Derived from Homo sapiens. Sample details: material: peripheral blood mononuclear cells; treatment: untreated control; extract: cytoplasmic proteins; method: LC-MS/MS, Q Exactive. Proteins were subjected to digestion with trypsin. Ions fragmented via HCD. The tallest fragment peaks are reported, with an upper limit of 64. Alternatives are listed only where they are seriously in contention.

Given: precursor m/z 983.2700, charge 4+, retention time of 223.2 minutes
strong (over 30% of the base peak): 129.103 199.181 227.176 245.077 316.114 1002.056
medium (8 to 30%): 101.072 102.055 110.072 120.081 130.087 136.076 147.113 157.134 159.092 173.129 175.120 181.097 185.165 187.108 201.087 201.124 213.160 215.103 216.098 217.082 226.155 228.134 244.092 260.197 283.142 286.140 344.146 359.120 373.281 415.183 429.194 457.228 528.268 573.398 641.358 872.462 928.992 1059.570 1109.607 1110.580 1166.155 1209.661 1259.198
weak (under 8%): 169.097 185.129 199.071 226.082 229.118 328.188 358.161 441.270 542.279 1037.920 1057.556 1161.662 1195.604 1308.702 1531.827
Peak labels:
147.113 y1 +K
260.197 y2 +L
373.281 y3 +L
573.398 y5 +TV
1002.056 y17++
1109.607 y19++ +SQ
1166.155 y20++ +L
1209.661 y21++ +S
1259.198 y22++ +V
227.176 b2 +LI
441.270 b4 +VD
641.358 b6 +EA
129.103 y1-H2O
130.087 y1-NH3
1057.556 y18-NH3++
199.181 a2
157.134 AI-CO internal
169.097 SV-H2O internal
173.129 SL-CO internal
185.129 AI internal
185.165 IV-CO internal
187.108 SV internal
199.071 DT-H2O internal
201.087 EA internal
201.124 SL internal
213.160 IV internal
215.103 VD internal
216.098 SQ internal
217.082 DT internal
226.082 NE-H2O internal
226.155 PK internal
228.134 IN internal
244.092 NE internal
245.077 DE internal
316.114 DEA internal
328.188 IVD internal
344.146 VDE internal
358.161 DEL internal
359.120 NED internal
415.183 VDEA internal
457.228 IVDE internal
101.072 immonium Q
102.055 immonium E
120.081 immonium F
Candidate: LIVDEAINEDNSVVSLSQPKMDELQLFRGDTVLLK as its M+1 isotope
Probability correct: 0.80
Alternatives: LIVDEAINEDN(deam)SVVSLSQPKMDELQLFRGDTVLLK [0.05]; LIVDEAIN(deam)EDNSVVSLSQPKMDELQLFRGDTVLLK [0.05]
Protein: Transitional endoplasmic reticulum ATPase (VCP, P55072)
Precursor neutral mass: 3929.051 Da (M+1 peak)